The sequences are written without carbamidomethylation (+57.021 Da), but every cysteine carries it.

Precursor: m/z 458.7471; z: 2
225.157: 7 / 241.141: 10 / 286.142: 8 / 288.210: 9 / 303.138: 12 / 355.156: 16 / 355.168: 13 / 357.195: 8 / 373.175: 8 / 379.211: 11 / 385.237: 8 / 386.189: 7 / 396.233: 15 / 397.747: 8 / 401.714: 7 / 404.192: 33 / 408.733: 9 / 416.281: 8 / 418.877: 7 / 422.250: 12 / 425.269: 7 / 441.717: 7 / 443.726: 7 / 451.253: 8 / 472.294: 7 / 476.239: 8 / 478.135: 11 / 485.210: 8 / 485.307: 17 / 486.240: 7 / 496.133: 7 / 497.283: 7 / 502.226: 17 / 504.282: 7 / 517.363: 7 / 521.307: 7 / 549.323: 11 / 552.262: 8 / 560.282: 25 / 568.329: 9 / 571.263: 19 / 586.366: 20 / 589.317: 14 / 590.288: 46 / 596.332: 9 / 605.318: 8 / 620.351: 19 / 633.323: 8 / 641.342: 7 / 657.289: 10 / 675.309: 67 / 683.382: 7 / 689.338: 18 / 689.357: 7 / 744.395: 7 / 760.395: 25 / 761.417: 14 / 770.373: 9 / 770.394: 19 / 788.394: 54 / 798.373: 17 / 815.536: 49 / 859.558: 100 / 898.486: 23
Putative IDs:
  KLDGVTFH (confidence 99%)
Modified residues: none; Calculated mass: 915.4814 Da; Bonds covered: 5 of 7; From protein: Glycine--tRNA ligase beta subunit (glyS, A0A0H3C804); Position in protein: 337-344; Measured neutral mass: 915.480 Da; Specificity: one end was not made by the enzyme
Matched peaks: 225.157 = b2-17; 286.142 = LDG internal; 373.175 = DGVT internal; 404.192 = y3; 560.282 = y5; 675.309 = y6; 744.395 = b7-17; 761.417 = b7; 788.394 = y7

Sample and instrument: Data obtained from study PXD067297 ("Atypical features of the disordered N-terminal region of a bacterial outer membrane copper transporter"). The sample under study is from Caulobacter vibrioides NA1000. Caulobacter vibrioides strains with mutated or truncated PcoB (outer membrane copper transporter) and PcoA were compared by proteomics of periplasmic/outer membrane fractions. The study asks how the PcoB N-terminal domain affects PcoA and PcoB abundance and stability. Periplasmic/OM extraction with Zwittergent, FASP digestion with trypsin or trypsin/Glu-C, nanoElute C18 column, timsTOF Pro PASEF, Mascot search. Recorded for this sample: strain: NA1000; medium: PYE. The proteins underwent trypsin digestion. The peptides were measured on timsTOF Pro.